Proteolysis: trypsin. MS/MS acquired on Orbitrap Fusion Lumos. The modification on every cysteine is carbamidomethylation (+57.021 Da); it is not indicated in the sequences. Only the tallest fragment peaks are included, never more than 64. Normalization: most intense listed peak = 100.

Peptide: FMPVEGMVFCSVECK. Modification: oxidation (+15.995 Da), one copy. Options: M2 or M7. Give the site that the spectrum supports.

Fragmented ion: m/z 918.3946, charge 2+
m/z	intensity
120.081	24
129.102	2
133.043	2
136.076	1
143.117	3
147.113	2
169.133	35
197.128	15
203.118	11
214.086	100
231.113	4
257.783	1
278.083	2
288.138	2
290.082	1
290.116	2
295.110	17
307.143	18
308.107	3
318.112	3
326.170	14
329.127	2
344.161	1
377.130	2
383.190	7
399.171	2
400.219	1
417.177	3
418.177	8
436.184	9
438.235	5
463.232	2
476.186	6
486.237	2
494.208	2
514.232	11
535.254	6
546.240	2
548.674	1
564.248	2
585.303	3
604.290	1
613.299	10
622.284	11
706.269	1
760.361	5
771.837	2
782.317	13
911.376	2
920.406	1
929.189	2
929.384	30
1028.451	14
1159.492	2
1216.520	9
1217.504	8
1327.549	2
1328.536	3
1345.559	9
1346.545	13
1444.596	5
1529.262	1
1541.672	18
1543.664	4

The observation of b2 at 295.110, y10 at 1216.520 and y13 at 1541.672 is consistent with M2 and inconsistent with M7. FM(+15.99)PVEGMVFCSVECK, modified at M2.

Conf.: 99%
Peak annotations: y1 (147.113); y2 (307.143); y3 (436.184); y4 (535.254); y5 (622.284); y6 (782.317); y7 (929.384); y8 (1028.451); y9 (1159.492); y10 (1216.520); y11 (1345.559); y13 (1541.672); b2 (295.110); y1-H2O (129.102); y2-NH3 (290.116); y3-H2O (418.177); y7-H2O (911.376); y11-H2O (1327.549); y11-NH3 (1328.536); b2-CH4SO (231.113); b6-CH4SO (613.299); internal GMV (288.138); internal EGM (318.112); internal PVE (326.170); internal M(+15.99)PV (344.161); internal PVEG (383.190); internal VEGM (417.177); internal VFCS (494.208); internal PVEGM (514.232); immonium F (120.081); immonium C(cam) (133.043)